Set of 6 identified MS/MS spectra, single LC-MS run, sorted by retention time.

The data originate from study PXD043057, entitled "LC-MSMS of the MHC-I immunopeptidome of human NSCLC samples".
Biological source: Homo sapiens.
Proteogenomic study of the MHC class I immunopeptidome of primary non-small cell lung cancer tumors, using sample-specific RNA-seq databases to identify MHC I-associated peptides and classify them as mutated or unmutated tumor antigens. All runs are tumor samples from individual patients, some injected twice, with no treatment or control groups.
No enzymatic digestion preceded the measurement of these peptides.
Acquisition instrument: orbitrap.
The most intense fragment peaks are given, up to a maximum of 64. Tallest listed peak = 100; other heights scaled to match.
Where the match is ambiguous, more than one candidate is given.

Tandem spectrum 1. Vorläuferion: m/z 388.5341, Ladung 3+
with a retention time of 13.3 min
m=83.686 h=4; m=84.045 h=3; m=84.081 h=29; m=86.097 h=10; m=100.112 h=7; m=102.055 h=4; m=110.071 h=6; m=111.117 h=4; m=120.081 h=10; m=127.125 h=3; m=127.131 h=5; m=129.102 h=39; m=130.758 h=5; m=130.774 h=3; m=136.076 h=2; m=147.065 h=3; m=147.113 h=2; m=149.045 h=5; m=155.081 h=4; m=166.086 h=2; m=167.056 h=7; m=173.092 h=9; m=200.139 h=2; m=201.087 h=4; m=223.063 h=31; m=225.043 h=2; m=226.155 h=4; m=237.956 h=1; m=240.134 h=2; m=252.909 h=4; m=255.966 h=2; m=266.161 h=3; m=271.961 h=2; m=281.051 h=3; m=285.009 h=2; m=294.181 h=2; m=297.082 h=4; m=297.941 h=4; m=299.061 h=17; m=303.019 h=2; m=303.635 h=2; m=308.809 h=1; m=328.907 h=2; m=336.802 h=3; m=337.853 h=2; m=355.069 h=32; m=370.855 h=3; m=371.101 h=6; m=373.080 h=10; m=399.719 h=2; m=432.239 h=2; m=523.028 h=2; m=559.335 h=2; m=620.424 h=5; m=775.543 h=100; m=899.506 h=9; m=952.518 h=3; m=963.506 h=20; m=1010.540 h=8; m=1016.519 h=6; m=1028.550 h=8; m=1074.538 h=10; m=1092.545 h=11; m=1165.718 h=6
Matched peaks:
m/z 166.086: y1
m/z 294.181: y2
m/z 559.335: y4
m/z 963.506: y7
m/z 1092.545: y8
m/z 201.087: b2
m/z 899.506: y7-CH4SO
m/z 1028.550: y8-CH4SO
m/z 1074.538: y8-H2O
m/z 173.092: a2
m/z 84.045: E-H2O immonium
m/z 84.081: K-NH3 immonium
m/z 102.055: E immonium
m/z 110.071: H immonium
m/z 120.081: F immonium
First choice: AEM(ox)EKHKKF, 0.90
Modified residues: oxidation on M3
Share of listed intensity explained: 25%
Protein: Plectin (PLEC, Q15149)
Measured neutral mass: 1162.580 Da

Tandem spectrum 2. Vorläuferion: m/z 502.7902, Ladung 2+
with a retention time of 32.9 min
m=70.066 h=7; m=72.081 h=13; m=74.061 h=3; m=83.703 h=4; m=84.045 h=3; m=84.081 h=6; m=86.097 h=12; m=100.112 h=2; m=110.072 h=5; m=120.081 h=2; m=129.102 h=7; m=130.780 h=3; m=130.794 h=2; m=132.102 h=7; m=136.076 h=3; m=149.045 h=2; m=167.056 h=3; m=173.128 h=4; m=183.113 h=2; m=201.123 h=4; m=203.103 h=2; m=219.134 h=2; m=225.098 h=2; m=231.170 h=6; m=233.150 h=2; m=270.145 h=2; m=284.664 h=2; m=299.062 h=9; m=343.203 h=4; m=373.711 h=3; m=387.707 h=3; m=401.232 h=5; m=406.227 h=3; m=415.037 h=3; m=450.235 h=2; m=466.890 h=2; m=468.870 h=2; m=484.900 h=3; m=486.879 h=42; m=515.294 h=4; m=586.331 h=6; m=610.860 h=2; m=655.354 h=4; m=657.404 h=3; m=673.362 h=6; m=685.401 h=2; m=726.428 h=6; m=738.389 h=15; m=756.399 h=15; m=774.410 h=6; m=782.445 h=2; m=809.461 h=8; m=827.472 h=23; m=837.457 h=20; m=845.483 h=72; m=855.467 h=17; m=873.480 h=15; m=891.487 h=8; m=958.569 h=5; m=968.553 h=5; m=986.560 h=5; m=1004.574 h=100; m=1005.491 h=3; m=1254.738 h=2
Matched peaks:
m/z 132.102: y1
m/z 231.170: y2
m/z 515.294: b4
m/z 586.331: b5
m/z 673.362: b6
m/z 774.410: b7
m/z 387.707: b7(2+)
m/z 873.480: b8
m/z 284.664: b5-H2O(2+)
m/z 655.354: b6-H2O
m/z 756.399: b7-H2O
m/z 855.467: b8-H2O
m/z 74.061: a1
m/z 845.483: a8
m/z 1004.574: precursor
m/z 72.081: V immonium
m/z 84.045: E-H2O immonium
m/z 84.081: K-NH3 immonium
m/z 86.097: L/I immonium
First choice: TREKASTVL, 0.99
Modified residues: none
Share of listed intensity explained: 55%
Protein: Inactive tyrosine-protein kinase PEAK1 (PEAK1, Q9H792)
Measured neutral mass: 1003.566 Da

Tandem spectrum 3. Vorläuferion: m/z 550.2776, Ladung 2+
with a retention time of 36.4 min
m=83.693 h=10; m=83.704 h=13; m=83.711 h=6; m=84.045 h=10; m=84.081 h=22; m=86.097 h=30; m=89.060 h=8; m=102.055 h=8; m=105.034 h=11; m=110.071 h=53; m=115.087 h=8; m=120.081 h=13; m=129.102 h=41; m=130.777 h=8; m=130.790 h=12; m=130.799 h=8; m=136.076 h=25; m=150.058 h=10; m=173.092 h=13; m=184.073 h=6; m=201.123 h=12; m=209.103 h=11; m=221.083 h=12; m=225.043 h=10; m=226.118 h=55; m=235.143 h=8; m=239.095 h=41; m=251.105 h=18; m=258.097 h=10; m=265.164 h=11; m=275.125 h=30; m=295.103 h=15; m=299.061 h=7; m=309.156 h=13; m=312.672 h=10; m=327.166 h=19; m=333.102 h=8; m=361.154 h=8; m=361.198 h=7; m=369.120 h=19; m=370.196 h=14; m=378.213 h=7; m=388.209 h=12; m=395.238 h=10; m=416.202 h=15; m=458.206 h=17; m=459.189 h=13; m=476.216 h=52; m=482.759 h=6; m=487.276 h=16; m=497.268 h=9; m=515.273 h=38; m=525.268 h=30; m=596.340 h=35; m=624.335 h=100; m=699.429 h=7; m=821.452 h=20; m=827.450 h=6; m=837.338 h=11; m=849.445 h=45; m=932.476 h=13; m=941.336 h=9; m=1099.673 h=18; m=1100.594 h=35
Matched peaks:
m/z 150.058: y1
m/z 251.105: y2
m/z 476.216: y4
m/z 275.125: b2
m/z 388.209: b3
m/z 525.268: b4
m/z 624.335: b5
m/z 312.672: b5(2+)
m/z 361.198: b6(2+)
m/z 849.445: b7
m/z 361.154: y3-H2O
m/z 458.206: y4-H2O
m/z 459.189: y4-NH3
m/z 370.196: b3-H2O
m/z 932.476: b8-H2O
m/z 596.340: a5
m/z 821.452: a7
m/z 309.156: internal-PQT-H2O
m/z 327.166: internal-PQT
m/z 487.276: internal-HIHV
m/z 84.045: Q-NH3 immonium
m/z 86.097: L/I immonium
m/z 110.071: H immonium
First choice: HHIHVPQTM, 0.99
Modified residues: none
Share of listed intensity explained: 49%
Protein: E3 ubiquitin-protein ligase Arkadia (RNF111, Q6ZNA4)
Measured neutral mass: 1098.541 Da

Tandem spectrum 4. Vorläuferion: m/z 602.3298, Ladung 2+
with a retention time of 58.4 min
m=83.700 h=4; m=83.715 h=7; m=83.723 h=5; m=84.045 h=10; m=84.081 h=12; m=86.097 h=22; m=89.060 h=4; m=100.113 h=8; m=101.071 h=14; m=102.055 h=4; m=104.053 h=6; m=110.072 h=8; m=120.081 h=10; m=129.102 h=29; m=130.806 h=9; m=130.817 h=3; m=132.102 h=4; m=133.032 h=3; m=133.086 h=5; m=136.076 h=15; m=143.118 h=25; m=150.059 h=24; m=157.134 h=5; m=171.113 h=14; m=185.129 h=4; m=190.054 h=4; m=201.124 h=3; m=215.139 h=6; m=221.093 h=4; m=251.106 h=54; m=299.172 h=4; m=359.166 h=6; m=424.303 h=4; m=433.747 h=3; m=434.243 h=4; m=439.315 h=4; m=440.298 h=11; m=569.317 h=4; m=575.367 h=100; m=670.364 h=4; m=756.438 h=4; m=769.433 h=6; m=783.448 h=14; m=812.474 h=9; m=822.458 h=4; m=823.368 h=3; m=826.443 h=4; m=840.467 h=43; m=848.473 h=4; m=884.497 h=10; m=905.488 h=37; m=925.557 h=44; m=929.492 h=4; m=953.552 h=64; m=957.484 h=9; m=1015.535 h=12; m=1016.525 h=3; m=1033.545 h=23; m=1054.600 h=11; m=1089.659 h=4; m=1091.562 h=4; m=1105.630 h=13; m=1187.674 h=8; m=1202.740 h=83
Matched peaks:
m/z 150.059: y1
m/z 251.106: y2
m/z 848.473: y8
m/z 905.488: y9
m/z 1033.545: y10
m/z 171.113: b2
m/z 299.172: b3
m/z 569.317: b6
m/z 769.433: b8
m/z 840.467: b9
m/z 953.552: b10
m/z 1054.600: b11
m/z 1015.535: y10-H2O
m/z 1016.525: y10-NH3
m/z 822.458: b9-H2O
m/z 143.118: a2
m/z 812.474: a9
m/z 925.557: a10
m/z 157.134: internal-AI-CO
m/z 185.129: internal-AI
m/z 201.124: internal-LS
m/z 215.139: internal-IT
m/z 84.045: Q-NH3 immonium
m/z 86.097: L/I immonium
m/z 101.071: Q immonium
m/z 104.053: M immonium
First choice: AVQGGRLSAITM, 0.99
Modified residues: none
Share of listed intensity explained: 51%
Protein: Protein polybromo-1 (PBRM1, Q86U86)
Measured neutral mass: 1202.645 Da

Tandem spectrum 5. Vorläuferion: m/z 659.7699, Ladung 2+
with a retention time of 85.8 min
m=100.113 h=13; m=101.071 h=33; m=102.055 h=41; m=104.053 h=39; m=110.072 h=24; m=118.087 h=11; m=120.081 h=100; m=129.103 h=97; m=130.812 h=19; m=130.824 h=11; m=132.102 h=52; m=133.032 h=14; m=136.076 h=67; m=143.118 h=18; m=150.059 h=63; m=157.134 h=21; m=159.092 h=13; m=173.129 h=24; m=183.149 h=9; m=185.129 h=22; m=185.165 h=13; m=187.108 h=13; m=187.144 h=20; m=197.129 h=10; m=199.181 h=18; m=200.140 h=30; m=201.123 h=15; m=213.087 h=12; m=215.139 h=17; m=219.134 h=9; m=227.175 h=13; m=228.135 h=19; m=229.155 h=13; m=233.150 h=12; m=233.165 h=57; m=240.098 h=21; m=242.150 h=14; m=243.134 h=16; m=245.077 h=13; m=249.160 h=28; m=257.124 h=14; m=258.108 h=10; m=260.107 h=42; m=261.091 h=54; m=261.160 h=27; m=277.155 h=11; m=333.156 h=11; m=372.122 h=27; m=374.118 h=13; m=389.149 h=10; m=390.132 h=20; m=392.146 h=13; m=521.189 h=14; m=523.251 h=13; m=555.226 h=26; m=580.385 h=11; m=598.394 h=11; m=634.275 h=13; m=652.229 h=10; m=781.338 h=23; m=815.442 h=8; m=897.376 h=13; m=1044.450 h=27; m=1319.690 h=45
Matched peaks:
m/z 150.059: y1
m/z 261.160: b2
m/z 523.251: b4
m/z 781.338: b6
m/z 260.107: y2-H2O
m/z 261.091: y2-NH3
m/z 389.149: y3-H2O
m/z 390.132: y3-NH3
m/z 634.275: b5-H2O
m/z 233.165: a2
m/z 374.118: internal-DEE
m/z 392.146: internal-FDE
m/z 521.189: internal-FDEE
m/z 101.071: Q immonium
m/z 102.055: E immonium
m/z 104.053: M immonium
m/z 120.081: F immonium
First choice: FLFDEEMEQM, 0.90
Modified residues: none
Share of listed intensity explained: 38%
Protein: La-related protein 1 (LARP1, Q6PKG0)
Measured neutral mass: 1317.525 Da

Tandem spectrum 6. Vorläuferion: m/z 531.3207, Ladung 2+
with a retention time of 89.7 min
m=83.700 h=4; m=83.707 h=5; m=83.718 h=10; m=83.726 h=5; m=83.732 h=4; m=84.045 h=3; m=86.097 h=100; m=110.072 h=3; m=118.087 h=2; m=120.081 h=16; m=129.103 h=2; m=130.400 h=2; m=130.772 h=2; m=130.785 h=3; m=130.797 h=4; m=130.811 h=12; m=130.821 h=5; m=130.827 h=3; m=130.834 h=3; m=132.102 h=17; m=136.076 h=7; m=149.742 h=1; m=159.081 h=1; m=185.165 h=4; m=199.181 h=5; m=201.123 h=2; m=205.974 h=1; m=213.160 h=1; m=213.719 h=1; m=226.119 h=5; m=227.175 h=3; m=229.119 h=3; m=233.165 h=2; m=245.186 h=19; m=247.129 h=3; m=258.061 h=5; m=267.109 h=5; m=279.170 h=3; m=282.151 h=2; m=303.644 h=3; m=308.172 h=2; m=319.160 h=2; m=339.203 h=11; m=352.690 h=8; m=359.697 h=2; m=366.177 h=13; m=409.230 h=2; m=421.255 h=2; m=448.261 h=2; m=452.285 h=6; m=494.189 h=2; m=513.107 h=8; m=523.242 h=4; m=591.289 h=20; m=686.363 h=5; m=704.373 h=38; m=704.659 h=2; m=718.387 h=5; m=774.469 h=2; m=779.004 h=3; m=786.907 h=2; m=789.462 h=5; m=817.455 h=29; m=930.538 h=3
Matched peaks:
m/z 132.102: y1
m/z 245.186: y2
m/z 267.109: b2
m/z 366.177: b3
m/z 591.289: b5
m/z 704.373: b6
m/z 352.690: b6(2+)
m/z 817.455: b7
m/z 409.230: b7(2+)
m/z 930.538: b8
m/z 227.175: y2-H2O
m/z 686.363: b6-H2O
m/z 789.462: a7
m/z 226.119: internal-PQ
m/z 339.203: internal-PQL
m/z 452.285: internal-PQLL
m/z 84.045: E-H2O immonium
m/z 86.097: L/I immonium
m/z 110.072: H immonium
First choice: EHVPQLLLL, 0.98
Modified residues: none
Share of listed intensity explained: 64%
Protein: Collagen alpha-3(VI) chain (COL6A3, P12111)
Measured neutral mass: 1060.627 Da